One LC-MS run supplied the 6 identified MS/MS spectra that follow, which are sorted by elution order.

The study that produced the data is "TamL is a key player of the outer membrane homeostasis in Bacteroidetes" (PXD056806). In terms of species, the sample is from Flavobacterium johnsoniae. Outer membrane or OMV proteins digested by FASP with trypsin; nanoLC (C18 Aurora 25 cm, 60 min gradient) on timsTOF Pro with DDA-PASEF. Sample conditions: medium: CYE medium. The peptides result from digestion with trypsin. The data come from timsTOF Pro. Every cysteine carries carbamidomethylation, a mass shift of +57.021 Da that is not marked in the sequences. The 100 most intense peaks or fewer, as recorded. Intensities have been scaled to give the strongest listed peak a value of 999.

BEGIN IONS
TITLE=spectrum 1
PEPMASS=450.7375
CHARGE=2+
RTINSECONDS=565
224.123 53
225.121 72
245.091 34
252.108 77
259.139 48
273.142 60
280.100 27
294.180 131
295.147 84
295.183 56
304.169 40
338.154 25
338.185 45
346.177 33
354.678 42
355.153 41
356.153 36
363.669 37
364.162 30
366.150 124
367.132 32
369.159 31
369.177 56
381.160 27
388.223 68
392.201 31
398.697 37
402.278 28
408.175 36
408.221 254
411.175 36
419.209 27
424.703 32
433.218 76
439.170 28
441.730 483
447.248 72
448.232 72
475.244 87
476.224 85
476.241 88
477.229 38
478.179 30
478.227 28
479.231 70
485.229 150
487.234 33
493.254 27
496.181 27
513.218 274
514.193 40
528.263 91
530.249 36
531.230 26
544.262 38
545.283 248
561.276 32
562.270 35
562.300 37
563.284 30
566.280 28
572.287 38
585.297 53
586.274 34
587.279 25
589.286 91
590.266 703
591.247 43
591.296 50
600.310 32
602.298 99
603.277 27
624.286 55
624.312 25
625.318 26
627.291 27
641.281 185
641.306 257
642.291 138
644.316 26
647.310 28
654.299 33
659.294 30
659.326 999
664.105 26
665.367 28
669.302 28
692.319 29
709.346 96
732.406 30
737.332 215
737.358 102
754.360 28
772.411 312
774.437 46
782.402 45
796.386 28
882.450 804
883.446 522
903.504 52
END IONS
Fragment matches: y2 +FK at 294.180; y3 +N at 408.221; y4 +H at 545.283; y4²⁺ at 273.142; y5 +G at 602.298; y6 +G at 659.326; y7 +L at 772.411; b5 at 493.254; b7 +NF at 754.360; y4-NH3 at 528.263; b2-NH3 at 225.121; b4-H2O at 338.185; b5-H2O at 475.244; b5-NH3 at 476.224; b6-H2O at 589.286; b6-NH3 at 590.266; b6-H2O²⁺ at 295.147; b7-NH3 at 737.332; b7-NH3²⁺ at 369.177; precursor-H2O²⁺ at 441.730; internal HN at 252.108; internal GGHN at 366.150; y2+i at 295.183; b5-NH3+i at 477.229
Candidate sequences:
#1 QLGGHNFK: 99%
Molecular formula: C40H61N13O11; Precursor error: -1.0 ppm; Explained intensity: 47%; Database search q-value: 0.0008; Order not fixed by the main ion series: none

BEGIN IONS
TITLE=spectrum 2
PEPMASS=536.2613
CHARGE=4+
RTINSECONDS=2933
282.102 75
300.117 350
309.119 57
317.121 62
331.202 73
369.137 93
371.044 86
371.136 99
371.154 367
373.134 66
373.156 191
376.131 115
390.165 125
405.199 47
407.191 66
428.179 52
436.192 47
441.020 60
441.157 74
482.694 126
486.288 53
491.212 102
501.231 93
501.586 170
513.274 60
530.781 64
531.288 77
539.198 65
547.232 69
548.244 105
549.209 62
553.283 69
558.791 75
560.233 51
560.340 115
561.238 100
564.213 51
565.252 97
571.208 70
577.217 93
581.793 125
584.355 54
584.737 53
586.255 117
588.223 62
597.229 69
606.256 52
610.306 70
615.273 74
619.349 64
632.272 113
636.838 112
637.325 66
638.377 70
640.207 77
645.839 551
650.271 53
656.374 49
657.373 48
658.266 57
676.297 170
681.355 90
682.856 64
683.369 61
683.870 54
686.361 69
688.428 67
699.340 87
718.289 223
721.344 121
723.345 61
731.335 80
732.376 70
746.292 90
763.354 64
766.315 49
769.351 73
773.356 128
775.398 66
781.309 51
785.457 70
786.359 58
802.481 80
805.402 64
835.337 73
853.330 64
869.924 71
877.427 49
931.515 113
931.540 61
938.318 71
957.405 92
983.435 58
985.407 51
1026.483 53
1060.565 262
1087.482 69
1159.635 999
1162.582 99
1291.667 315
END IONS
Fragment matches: y5 at 560.340; y6 +K at 688.428; y7 +N at 802.481; y8 +E at 931.515; y9 +E at 1060.565; y9²⁺ at 530.781; y10 +V at 1159.635; y11²⁺ +M at 645.839; y12²⁺ +A at 681.355; y15²⁺ +FNM at 877.427; b6 at 650.271; b7 +M at 781.309; y4-NH3 at 486.288; y7-NH3 at 785.457; y11-H2O²⁺ at 636.838; y11-NH3²⁺ at 637.325; b3-H2O at 300.117; b4-H2O at 371.154; b6-H2O at 632.272; b8-NH3 at 835.337; internal EEN at 373.134; internal STAF at 407.191; internal EENK at 501.231
Candidate sequences:
#1 ESTAFNMAMVEENKGDLKK: 99%
Molecular formula: C90H148N24O32S2; Precursor error: +1.3 ppm; Explained intensity: 38%; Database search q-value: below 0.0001; Order not fixed by the main ion series: E1-A4, F5-N6, G15-K19

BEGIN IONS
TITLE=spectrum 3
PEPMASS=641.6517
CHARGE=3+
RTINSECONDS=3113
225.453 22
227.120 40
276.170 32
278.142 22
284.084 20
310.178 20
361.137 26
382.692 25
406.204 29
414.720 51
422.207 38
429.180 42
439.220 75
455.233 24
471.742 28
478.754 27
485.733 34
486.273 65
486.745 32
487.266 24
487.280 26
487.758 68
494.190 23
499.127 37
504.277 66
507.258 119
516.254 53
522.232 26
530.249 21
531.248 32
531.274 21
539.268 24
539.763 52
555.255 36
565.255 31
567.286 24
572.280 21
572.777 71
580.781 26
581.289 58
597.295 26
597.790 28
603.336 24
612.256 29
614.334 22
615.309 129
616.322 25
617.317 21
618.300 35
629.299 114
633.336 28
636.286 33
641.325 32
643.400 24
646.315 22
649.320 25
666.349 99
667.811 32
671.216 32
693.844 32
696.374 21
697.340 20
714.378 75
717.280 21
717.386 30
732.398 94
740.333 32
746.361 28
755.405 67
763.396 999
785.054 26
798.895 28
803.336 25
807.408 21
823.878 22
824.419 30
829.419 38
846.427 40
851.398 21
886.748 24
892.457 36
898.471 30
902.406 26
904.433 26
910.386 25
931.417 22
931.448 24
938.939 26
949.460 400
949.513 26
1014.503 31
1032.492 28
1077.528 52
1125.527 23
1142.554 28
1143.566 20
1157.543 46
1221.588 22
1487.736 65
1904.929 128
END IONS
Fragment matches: y2 +YK at 310.178; y3 +E at 439.220; y5 +QV at 666.349; y6 +P at 763.396; y7 +E at 892.457; y8 +G at 949.460; y9 +Q at 1077.528; y9²⁺ at 539.268; b4 at 504.277; b5 +E at 633.336; b6 +V at 732.398; b7 +N at 846.427; b8²⁺ +Q at 487.758; b9²⁺ +G at 516.254; b10²⁺ +E at 580.781; b11²⁺ +P at 629.299; b14²⁺ +QVE at 807.408; y5-NH3 at 649.320; y6-NH3 at 746.361; y8-H2O at 931.448; y9-H2O²⁺ at 530.249; b4-H2O at 486.273; b4-NH3 at 487.266; b5-H2O at 615.309; b6-H2O at 714.378; b7-NH3 at 829.419; b7-H2O²⁺ at 414.720; b8-H2O²⁺ at 478.754; b9-NH3 at 1014.503; b9-H2O²⁺ at 507.258; b10-H2O at 1142.554; b10-NH3²⁺ at 572.280; b14-NH3²⁺ at 798.895; internal FK at 276.170; b4-H2O+i at 487.280; b10-H2O+i at 1143.566
Candidate sequences:
#1 EFKVEVNQGEPQVEYK: 99%
Molecular formula: C86H131N21O29; Precursor error: -4.6 ppm; Explained intensity: 60%; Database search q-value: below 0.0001; Order not fixed by the main ion series: E1-V4, Q12-V13, Y15-K16

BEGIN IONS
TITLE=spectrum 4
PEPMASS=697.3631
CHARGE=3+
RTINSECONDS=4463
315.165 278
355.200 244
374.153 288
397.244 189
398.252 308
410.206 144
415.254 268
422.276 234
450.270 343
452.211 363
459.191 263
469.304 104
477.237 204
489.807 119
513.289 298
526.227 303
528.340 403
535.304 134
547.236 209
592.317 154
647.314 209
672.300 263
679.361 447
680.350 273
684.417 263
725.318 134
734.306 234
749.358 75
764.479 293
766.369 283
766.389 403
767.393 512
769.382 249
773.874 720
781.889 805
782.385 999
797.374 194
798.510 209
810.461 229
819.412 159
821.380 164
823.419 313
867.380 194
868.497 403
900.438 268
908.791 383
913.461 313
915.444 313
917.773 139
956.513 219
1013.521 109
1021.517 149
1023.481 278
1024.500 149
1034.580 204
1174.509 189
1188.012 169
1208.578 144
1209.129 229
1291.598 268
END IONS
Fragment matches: y4 at 535.304; y5 +G at 592.317; y6 +S at 679.361; y7 +S at 766.389; y10 +GEA at 1023.481; y12 +NA at 1208.578; y16²⁺ at 781.889; b4 at 415.254; b5 +L at 528.340; y7-NH3 at 749.358; y8-H2O at 819.412; y8-H2O²⁺ at 410.206; y13-H2O at 1291.598; b4-H2O at 397.244; internal PGVT at 355.200; y16²⁺+i at 782.385
Candidate sequences:
#1 SILTLPGVTNAGEASSGFNVR: 90%
Molecular formula: C90H148N26O31; Precursor error: -6.2 ppm; Explained intensity: 31%; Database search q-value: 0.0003; Order not fixed by the main ion series: S1-T4, P6-T9, N10-A11, G12-A14, F18-R21

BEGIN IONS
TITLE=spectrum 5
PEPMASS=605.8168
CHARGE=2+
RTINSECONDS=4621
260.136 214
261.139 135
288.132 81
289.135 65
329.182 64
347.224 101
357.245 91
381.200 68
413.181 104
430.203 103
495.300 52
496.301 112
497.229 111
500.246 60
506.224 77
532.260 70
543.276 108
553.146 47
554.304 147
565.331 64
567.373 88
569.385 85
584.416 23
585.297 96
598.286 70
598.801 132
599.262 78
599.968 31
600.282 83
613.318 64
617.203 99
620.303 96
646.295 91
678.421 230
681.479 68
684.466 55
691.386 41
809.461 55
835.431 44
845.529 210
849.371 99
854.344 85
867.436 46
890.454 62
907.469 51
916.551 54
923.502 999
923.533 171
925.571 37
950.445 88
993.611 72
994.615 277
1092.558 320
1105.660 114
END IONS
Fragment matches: y3 +SLK at 347.224; y5 +AF at 565.331; y6 +L at 678.421; y7 +M at 809.461; y8 +N at 923.502; b2 +TW at 288.132; b5 +NML at 646.295; y9-NH3 at 1092.558; a2 at 260.136
Candidate sequences:
#1 TWNMLAFSLK: 99%
Molecular formula: C57H87N13O14S; Precursor error: -2.1 ppm; Explained intensity: 35%; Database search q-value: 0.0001; Order not fixed by the main ion series: T1-W2, A6-F7, S8-K10

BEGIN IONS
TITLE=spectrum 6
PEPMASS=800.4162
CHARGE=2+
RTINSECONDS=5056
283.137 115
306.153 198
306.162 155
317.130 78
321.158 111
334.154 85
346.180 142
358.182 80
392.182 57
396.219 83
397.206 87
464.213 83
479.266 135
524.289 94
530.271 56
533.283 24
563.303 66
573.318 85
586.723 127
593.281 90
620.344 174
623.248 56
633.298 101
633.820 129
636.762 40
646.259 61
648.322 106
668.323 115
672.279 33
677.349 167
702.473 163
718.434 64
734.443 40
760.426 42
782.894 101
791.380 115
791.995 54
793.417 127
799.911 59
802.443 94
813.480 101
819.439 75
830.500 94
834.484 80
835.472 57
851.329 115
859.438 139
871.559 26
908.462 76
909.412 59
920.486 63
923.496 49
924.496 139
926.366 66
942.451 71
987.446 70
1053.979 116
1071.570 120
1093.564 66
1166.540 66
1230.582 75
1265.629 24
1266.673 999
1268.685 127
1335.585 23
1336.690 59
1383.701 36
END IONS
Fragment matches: y6 at 760.426; y7 +Y at 923.496; y10 +PVF at 1266.673; b2 +WF at 334.154; b4 +PV at 530.271; b5 +F at 677.349; a2 at 306.162; internal PVFYI at 620.344
Candidate sequences:
#1 WFPVFYILTEER: 90%
Molecular formula: C80H110N16O19; Precursor error: +2.8 ppm; Explained intensity: 25%; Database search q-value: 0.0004; Order not fixed by the main ion series: W1-F2, P3-V4, I7-R12